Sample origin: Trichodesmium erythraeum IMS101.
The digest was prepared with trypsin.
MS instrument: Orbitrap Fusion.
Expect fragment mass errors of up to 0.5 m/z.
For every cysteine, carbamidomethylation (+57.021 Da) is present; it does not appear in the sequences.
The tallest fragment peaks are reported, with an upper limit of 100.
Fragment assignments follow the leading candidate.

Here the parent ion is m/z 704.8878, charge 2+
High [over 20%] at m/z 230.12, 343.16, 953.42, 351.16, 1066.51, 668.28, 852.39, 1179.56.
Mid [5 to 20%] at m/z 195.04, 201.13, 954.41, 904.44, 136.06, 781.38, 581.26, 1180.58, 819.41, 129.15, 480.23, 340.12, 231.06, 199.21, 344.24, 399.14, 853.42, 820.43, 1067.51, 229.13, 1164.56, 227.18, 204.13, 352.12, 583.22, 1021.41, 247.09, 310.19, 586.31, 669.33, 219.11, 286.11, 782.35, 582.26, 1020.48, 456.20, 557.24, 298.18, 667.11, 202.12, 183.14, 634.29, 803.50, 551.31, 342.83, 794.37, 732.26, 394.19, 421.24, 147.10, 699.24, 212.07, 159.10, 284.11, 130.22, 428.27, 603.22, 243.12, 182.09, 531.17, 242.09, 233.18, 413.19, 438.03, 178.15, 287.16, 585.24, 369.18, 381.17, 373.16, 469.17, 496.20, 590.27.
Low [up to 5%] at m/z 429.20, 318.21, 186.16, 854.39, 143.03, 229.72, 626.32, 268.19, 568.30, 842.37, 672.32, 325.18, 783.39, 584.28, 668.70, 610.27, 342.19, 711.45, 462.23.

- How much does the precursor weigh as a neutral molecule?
  By the relation M = (m/z − 1.00728) × 2, M is 1407.761 Da.

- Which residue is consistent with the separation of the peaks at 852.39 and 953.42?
  The match is threonine (T): gap 101.03, residue mass 101.05.

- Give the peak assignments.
  129.15: y1-H2O
147.10: y1
186.16: y2-H2O
204.13: y2
212.07: b2-H2O
230.12: b2
325.18: b3-H2O
343.16: b3
351.16: y3
352.12: y3 isotope
428.27: a4
456.20: b4
462.23: y4-H2O
480.23: y4
557.24: b5
581.26: y5
582.26: y5 isotope
610.27: b6-H2O
668.28: y6
781.38: y7
782.35: y7 isotope
852.39: y8
853.42: y8 isotope
953.42: y9
954.41: y9 isotope
1066.51: y10
1067.51: y10 isotope
1179.56: y11
1180.58: y11 isotope

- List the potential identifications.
  TQLITALSTEFGK
Confidence in the match: 99%

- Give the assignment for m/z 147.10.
  At m/z 147.10: y1, corresponding to the last residue (K), charge 1+.